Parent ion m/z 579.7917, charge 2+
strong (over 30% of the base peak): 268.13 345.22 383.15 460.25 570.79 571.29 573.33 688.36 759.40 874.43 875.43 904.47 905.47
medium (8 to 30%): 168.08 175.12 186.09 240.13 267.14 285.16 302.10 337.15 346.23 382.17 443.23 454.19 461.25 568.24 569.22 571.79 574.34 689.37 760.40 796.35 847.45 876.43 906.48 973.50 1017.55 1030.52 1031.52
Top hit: not identified

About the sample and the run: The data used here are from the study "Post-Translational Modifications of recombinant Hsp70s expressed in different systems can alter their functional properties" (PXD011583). Sample details: extract: in-gel trypsin digest. Measured on Q Exactive. Fragment masses are of low resolution, good to about 0.5 m/z.